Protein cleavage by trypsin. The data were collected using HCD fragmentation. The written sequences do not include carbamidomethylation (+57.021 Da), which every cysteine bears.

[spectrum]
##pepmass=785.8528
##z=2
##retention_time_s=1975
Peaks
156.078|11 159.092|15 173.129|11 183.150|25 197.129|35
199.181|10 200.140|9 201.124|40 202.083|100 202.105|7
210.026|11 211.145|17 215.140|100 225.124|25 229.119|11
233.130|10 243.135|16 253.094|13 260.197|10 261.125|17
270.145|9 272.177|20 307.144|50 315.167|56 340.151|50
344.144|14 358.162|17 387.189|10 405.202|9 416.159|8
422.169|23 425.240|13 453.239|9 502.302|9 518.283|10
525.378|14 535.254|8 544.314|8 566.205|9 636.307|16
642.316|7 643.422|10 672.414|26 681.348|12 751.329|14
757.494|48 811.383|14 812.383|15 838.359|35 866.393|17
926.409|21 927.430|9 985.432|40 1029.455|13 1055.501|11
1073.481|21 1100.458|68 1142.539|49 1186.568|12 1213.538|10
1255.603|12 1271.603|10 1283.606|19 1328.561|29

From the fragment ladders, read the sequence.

The precursor sits at m/z 785.8528 with charge 2+, so the neutral mass is 1569.691 Da.

Take water plus a proton (19.018) as the start and read the y series from the C-terminus:
y2 307.144: +288.126 = tentatively C(+57.02) + K, order unknown
y3 422.169: +115.025 = D
y4 535.254: +113.085 = L/I
y5 636.307: +101.053 = T
y6 751.329: +115.022 = D
y7 838.359: +87.030 = S
y8 985.432: +147.073 = F
y9 1100.458: +115.026 = D
y10 1213.538: +113.080 = L/I
y11 1328.561: +115.023 = D
MH+ minus the last y ion: 242.14 = tentatively E + L/I, or K + N, order unknown

b series (read from the N-terminus; start 1.007, a proton):
b2 243.135: +242.128 = tentatively E + L/I, or K + N, order unknown
b3 358.162: +115.027 = D

Result: {242.128}DLDFSDTLD{288.126}, incomplete where a mass is shown. Each L may be isoleucine.

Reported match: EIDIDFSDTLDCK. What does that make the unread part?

242.128 Da is EI, whose residues add up to 242.127.
288.126 Da is C(+57.02)K, whose residues add up to 288.126.
Its calculated mass is 1569.687 Da, and the precursor gives 1569.691.

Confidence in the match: almost certain
Explained peaks: 215.140 = a2, 1100.458 = y9, 340.151 = b3-H2O, 307.144 = y2, 985.432 = y8, 838.359 = y7, 1328.561 = y11, 225.124 = b2-H2O, 422.169 = y3, 358.162 = b3, 243.135 = b2, 636.307 = y5, 344.144 = internal DID, 751.329 = y6, 1213.538 = y10, 453.239 = b4-H2O, 535.254 = y4